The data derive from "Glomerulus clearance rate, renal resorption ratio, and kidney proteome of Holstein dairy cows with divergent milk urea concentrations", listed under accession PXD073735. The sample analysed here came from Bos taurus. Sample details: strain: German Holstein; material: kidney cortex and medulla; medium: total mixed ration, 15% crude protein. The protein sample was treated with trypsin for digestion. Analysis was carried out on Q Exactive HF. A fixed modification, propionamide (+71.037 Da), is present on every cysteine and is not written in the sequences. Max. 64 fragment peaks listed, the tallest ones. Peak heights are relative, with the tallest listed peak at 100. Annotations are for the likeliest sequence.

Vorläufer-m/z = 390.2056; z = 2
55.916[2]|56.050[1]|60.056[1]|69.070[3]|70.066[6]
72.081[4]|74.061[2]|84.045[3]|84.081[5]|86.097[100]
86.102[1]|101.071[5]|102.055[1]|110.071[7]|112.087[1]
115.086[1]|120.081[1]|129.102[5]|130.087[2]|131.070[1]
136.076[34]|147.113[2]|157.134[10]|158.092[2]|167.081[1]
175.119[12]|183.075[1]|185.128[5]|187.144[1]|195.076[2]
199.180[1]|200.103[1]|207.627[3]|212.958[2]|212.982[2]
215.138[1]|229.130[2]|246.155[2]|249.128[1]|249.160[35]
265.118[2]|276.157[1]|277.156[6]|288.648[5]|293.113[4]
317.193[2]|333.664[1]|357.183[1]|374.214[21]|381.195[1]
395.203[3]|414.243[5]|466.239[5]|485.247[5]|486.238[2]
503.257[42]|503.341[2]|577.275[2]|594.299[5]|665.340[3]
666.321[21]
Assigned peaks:
ion	m/z
Imm-E-H2O	84.05
Imm-L/I	86.10
Imm-E	102.06
Imm-R-NH3	112.09
Imm-Y	136.08
y1-NH3	158.09
y1	175.12
int GAA	200.10
y2-NH3	229.13
y2	246.16
a2	249.16
int YE-CO	265.12
b2	277.16
int YE	293.11
y3	317.19
y6^2+	333.66
y4	374.21
y5-H2O	485.25
y5	503.26
y6	666.32
Candidates, best first:
  IYEGAAR (0.99)
Modifications: none; Calculated monoisotopic mass: 778.3974 Da; Intensity explained: 72%; Bonds covered: 6 of 6; Observed mass: 778.397 Da